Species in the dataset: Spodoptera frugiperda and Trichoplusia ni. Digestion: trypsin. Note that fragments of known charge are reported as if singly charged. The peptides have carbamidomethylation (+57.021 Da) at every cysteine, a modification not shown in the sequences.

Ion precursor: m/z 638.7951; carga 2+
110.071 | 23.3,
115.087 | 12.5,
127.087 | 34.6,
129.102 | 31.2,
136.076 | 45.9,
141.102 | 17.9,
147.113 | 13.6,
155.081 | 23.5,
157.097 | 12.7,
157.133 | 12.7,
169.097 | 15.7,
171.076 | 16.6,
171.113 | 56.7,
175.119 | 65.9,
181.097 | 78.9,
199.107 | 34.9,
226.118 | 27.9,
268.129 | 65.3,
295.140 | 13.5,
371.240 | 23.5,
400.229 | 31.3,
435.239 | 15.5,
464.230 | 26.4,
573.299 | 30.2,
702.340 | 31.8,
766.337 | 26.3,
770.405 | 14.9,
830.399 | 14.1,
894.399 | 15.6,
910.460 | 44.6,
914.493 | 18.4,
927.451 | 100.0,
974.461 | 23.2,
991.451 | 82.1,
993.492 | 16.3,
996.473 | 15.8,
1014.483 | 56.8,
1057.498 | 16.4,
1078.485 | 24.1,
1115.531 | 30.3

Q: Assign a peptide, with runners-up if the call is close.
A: PTSPQESDLM(ox)R
Assignment confidence: 0.99

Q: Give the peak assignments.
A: 175.12: y1, 435.24: y3, 766.34: y6, 894.40: y7, 991.45: y8, 1078.49: y9, 199.11: b2, 371.24: y3-CH4SO, 573.30: y5-CH4SO, 702.34: y6-CH4SO, 830.40: y7-CH4SO, 927.45: y8-CH4SO, 1014.48: y9-CH4SO, 1115.53: y10-CH4SO, 181.10: b2-H2O, 268.13: b3-H2O, 171.11: a2

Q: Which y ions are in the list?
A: y1, y3, y6, y7, y8 and y9.

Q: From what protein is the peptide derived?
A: Actin-related protein 2/3 complex subunit 3 (LOC118274446, D2Y5V5, Spodoptera frugiperda), residues 120 to 130.